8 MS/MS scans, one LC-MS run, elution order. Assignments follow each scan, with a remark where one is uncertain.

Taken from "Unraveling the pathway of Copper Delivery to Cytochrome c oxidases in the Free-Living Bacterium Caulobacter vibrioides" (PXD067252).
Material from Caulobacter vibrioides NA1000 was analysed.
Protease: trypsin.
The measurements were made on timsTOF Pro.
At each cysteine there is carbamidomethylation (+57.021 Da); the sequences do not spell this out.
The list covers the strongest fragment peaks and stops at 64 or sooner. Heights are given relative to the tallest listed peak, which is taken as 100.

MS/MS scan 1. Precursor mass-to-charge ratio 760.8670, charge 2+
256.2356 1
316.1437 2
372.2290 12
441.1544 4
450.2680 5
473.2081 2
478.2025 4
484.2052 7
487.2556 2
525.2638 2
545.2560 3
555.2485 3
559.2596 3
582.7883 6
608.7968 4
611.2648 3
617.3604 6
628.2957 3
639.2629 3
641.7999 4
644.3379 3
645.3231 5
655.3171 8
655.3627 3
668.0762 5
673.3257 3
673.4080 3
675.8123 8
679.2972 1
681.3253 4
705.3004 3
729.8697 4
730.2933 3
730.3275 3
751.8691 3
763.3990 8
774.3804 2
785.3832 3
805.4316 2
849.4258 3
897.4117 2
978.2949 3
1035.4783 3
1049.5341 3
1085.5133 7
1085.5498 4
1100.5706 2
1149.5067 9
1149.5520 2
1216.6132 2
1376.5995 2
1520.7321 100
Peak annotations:
* 1520.73 = p
* 372.23 = y3
* 1149.51 = b11
* 675.81 = y12++
* 1085.51 = b11-CH4SO
* 582.79 = y10++
* 849.43 = y7
* 1049.53 = y9
* 555.25 = b6-H2O
* 751.87 = p-H2O++
* 487.26 = y4
* 1100.57 = y10-CH4SO
* 525.26 = y9++
* 679.30 = b13-NH3++
Shortlist:
#1 AVADDTVSM[Oxidation]KDPQK (confidence 0.90)
PTMs: oxidation on M9; Calculated mass: 1519.7188 Da; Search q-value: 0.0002

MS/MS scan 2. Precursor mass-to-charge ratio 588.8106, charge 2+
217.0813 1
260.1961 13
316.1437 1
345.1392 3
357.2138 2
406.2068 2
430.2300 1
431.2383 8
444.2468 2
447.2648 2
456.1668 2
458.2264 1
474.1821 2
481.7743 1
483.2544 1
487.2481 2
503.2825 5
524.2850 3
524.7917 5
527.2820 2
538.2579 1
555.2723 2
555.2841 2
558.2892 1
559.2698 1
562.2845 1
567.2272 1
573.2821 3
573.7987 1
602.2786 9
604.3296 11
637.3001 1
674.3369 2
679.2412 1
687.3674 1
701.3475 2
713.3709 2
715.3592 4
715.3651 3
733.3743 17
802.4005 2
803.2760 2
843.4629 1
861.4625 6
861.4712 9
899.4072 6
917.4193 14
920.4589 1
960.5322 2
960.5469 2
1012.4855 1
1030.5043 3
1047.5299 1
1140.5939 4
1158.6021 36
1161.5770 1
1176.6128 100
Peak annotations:
* 1176.61 = p
* 733.37 = y7
* 917.42 = b9
* 260.20 = y2
* 604.33 = y6
* 861.47 = y8
* 431.24 = y8++
* 899.41 = b9-H2O
* 503.28 = y5
* 715.36 = y7-H2O
* 524.29 = y10++
* 573.28 = b5
* 345.14 = internal TGAD
* 1030.50 = b10
* 960.53 = y9
* 357.21 = y3-H2O
* 674.34 = b6
* 555.27 = b5-H2O
* 444.25 = b4
* 802.40 = b8
* 217.08 = b2
* 843.46 = y8-H2O
* 1012.49 = b10-H2O
Shortlist:
#1 ESVKETGADLK (confidence 0.99)
PTMs: none; Calculated mass: 1175.6034 Da; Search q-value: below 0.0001

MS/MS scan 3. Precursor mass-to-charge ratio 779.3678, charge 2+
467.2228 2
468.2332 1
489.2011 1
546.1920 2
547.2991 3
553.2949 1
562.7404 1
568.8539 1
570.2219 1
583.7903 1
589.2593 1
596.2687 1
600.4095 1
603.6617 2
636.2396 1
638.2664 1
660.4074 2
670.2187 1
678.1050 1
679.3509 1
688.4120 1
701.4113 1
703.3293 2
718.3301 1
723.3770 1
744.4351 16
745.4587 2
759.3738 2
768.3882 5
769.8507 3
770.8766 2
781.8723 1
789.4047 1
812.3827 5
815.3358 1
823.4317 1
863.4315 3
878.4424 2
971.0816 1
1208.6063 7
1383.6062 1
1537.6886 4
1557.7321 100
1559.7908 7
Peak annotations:
* 1557.73 = p
* 1208.61 = y9
* 863.43 = y6-NH3
* 547.30 = y8++
* 467.22 = y3
* 1383.61 = b11
* 596.27 = y4
Shortlist:
#1 AYDDNVKREYER (confidence 0.90)
PTMs: none; Calculated mass: 1556.7219 Da; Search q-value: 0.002

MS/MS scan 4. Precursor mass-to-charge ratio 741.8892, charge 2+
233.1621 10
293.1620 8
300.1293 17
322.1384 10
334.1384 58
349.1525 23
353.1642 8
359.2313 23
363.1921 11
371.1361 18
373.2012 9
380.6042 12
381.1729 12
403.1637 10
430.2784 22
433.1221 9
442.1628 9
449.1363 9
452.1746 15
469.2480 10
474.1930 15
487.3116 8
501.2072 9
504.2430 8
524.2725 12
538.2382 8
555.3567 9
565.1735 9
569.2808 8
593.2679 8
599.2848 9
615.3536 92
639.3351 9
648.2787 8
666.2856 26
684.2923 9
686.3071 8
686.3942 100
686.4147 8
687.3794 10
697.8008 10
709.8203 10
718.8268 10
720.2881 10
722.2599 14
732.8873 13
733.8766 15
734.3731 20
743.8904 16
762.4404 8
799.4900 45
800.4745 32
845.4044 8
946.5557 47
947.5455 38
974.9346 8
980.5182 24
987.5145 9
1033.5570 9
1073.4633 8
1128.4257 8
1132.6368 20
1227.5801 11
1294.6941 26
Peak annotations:
* 686.39 = y7
* 615.35 = y6
* 334.14 = b3-H2O
* 946.56 = y9
* 799.49 = y8
* 666.29 = b6-H2O
* 1294.69 = y12
* 349.15 = internal YGQ
* 430.28 = y4
* 732.89 = p-H2O++
* 684.29 = b6
* 639.34 = y12-NH3++
Shortlist:
#1 TSYGQFLAGQAALR (confidence 0.90)
PTMs: none; Calculated mass: 1481.7627 Da; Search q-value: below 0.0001

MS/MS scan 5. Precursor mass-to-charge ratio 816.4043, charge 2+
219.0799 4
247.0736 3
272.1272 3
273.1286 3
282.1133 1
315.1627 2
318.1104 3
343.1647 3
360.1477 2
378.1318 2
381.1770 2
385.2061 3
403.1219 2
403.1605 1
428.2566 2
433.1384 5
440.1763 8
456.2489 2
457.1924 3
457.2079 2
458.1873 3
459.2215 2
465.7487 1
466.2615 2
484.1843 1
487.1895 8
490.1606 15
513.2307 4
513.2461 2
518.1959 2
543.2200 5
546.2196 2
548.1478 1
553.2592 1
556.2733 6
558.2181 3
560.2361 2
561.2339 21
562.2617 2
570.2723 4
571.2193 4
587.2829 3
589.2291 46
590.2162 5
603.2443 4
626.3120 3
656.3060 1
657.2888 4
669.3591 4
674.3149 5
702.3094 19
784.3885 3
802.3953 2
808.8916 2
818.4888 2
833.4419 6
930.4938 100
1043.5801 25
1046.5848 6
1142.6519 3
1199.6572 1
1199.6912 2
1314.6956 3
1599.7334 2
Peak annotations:
* 930.49 = y8
* 589.23 = b6
* 1043.58 = y9
* 561.23 = a6
* 702.31 = b7
* 490.16 = b5
* 833.44 = y7
* 556.27 = internal PPDFV
* 433.14 = b4
* 674.31 = a7
* 571.22 = b6-H2O
* 669.36 = internal PPDFVI
* 219.08 = a2
* 1142.65 = y10
* 247.07 = b2
* 318.11 = b3
* 1314.70 = y12
* 385.21 = internal DGVI
* 459.22 = internal PDFV
* 457.21 = internal PPDF
* 465.75 = y8++
* 1199.66 = y11
Shortlist:
#1 DMADGVIPPDFVIDK (confidence 0.99)
PTMs: none; Calculated mass: 1630.7913 Da; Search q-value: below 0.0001

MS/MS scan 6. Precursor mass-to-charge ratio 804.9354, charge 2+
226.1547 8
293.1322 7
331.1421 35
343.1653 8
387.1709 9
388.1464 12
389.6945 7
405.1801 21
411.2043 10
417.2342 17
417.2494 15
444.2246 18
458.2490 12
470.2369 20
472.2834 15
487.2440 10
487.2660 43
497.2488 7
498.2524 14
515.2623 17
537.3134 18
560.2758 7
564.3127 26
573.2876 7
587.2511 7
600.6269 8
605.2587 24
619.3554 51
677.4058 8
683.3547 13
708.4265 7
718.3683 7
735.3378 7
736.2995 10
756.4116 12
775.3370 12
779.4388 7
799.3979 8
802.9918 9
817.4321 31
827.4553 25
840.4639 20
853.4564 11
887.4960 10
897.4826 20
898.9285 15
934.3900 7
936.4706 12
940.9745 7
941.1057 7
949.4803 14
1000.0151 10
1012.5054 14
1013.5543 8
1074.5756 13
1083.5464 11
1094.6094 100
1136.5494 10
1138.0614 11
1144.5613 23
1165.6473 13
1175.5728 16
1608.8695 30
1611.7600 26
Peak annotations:
* 1094.61 = y11
* 487.27 = a5
* 331.14 = b3
* 1608.87 = p
* 827.46 = y8
* 444.22 = b4
* 515.26 = b5
* 949.48 = b11-H2O
* 1165.65 = y12
* 683.35 = b7
* 756.41 = y7
* 853.46 = b9
* 497.25 = b5-H2O
Shortlist:
#1 SGWLAPAVAGGPAWLR (confidence 0.45)
#2 SGWIAPAVAGGPAWLR (confidence 0.45)

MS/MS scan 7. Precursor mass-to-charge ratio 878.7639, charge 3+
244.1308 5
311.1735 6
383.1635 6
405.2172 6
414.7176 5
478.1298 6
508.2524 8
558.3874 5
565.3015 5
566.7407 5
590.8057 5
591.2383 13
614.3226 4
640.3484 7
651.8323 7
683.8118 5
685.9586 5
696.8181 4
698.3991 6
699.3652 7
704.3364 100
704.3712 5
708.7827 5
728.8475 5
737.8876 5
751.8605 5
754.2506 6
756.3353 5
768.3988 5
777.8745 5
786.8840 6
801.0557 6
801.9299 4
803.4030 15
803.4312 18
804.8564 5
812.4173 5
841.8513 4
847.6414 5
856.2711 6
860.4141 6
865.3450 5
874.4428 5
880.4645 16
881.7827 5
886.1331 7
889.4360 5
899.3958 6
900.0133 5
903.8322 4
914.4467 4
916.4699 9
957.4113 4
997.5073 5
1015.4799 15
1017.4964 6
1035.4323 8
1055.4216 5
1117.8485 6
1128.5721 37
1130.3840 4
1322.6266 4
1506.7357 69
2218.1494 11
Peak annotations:
* 704.34 = y6
* 1506.74 = y14
* 1128.57 = b10
* 803.40 = y7
* 1015.48 = b9
* 591.24 = internal PAGSYD
* 699.37 = b6
* 696.82 = y13-NH3++
Shortlist:
#1 QIQSLEQMGIPAGSYDLVPLDGM[Oxidation]R (confidence 0.60)

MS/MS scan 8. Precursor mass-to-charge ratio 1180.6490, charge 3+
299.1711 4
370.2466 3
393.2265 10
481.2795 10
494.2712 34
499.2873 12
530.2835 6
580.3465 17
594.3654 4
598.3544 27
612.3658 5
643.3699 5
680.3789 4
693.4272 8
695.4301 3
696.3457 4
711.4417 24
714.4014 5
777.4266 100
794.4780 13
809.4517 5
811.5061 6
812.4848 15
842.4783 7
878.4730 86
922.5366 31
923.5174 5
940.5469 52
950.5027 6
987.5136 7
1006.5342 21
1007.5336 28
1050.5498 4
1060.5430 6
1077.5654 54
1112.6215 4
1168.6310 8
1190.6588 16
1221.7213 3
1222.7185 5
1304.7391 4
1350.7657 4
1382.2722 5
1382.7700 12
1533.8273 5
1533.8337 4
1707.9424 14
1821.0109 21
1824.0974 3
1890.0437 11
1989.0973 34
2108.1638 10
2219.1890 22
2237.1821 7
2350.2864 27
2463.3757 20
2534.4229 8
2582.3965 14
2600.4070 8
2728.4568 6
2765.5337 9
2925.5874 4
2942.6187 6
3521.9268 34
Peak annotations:
* 777.43 = y7
* 878.47 = y8
* 1077.57 = y10
* 940.55 = b10
* 494.27 = y4
* 1989.10 = b21-H2O
* 922.54 = b10-H2O
* 2350.29 = b24
* 598.35 = b7
* 711.44 = b8
* 2219.19 = b23-H2O
* 1006.53 = y9
* 1821.01 = b19
* 2463.38 = b25
* 580.35 = b7-H2O
* 1190.66 = y11
* 812.48 = b9
* 1707.94 = b18
* 2582.40 = y25-H2O
* 794.48 = b9-H2O
* 499.29 = b6
* 1890.04 = b20-H2O
* 393.23 = y3
* 2108.16 = b22
* 481.28 = b6-H2O
* 693.43 = b8-H2O
* 2534.42 = b26
* 2600.41 = y25
* 2237.18 = b23
* 2728.46 = y26
* 530.28 = y10-H2O++
* 2942.62 = y28
* 1060.54 = y10-NH3
* 643.37 = y12-H2O++
* 923.52 = b10-NH3
* 1222.72 = b13 isotope
* 1533.83 = y14
* 1350.77 = b14
* 680.38 = y6
* 299.17 = b4
* 2925.59 = y28-NH3
* 1221.72 = b13
Shortlist:
#1 VGAAVTVLTQPAIEASQAISVTELLAQTPSVTFAR (confidence 0.99)
PTMs: none; Calculated mass: 3538.9247 Da; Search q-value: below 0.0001